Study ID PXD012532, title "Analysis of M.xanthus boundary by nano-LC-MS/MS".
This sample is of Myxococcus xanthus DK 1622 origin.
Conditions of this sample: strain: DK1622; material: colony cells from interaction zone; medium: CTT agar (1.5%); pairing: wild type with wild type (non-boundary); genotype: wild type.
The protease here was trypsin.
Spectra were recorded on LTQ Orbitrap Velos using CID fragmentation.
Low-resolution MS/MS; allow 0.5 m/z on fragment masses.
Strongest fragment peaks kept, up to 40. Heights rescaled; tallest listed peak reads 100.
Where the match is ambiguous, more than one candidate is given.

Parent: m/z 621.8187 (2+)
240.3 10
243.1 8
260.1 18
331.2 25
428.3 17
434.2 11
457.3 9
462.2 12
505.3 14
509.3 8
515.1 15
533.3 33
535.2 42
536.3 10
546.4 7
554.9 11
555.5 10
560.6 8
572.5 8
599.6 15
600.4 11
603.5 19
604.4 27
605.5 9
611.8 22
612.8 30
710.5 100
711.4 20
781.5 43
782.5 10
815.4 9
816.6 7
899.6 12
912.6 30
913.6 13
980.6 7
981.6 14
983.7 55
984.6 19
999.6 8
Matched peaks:
m/z 428.3: y4
m/z 710.5: y7 +PNA
m/z 781.5: y8 +A
m/z 912.6: y9 +M
m/z 983.7: y10 +A
m/z 572.5: y11++ +C(+57.02)
m/z 260.1: b2 +VC(+57.02)
m/z 331.2: b3 +A
m/z 462.2: b4 +M
m/z 533.3: b5 +A
m/z 815.4: b8 +PNA
m/z 434.2: a4
m/z 505.3: a5
m/z 612.8: parent-H2O++
m/z 711.4: y7 iso1
m/z 782.5: y8 iso1
m/z 913.6: y9 iso1
m/z 984.6: y10 iso1
Peptide call: VC(+57.02)AMAPNAPLAK (99%)
Modified residues: carbamidomethylation on C2
Calculated mass: 1241.6260 Da
Error: -2.6 ppm
Share of listed intensity explained: 62%
Cleavages seen: 6 of 11
Protein's organism: Myxococcus xanthus
Measured neutral mass: 1241.623 Da
Stretches of unproven order: P6-A8, P9-K12